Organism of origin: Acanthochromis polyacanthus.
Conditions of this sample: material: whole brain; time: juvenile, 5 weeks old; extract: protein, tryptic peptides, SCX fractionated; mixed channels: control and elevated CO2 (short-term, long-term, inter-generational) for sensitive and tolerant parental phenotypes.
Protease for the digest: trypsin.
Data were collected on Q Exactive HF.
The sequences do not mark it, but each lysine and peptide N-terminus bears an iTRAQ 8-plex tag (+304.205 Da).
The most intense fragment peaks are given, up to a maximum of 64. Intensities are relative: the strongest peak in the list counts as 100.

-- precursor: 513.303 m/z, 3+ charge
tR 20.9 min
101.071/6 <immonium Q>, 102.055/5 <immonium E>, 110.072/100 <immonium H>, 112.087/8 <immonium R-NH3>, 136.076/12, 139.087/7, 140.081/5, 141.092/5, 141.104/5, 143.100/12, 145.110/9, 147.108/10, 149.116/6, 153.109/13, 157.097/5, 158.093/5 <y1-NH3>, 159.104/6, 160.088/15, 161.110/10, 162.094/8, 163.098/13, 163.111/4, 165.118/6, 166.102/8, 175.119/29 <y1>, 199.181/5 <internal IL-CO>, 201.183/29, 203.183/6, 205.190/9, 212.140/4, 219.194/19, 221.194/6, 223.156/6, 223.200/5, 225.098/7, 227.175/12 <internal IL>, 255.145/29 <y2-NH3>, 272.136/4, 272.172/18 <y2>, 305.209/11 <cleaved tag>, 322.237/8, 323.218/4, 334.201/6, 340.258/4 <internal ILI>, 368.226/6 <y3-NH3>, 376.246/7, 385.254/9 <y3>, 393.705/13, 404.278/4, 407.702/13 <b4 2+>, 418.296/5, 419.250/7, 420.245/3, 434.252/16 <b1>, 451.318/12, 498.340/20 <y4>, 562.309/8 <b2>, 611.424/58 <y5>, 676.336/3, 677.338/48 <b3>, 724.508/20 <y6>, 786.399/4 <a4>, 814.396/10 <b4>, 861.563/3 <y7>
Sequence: EQDHILIIPR
Confidence: confident
Modifications: only the fixed ones | Chemical formula: C62[13C]7H116N19[15N]O19 | Monoisotopic mass: 1536.8931 Da | Bonds covered: 9 of 9 | Observed mass: 1536.887 Da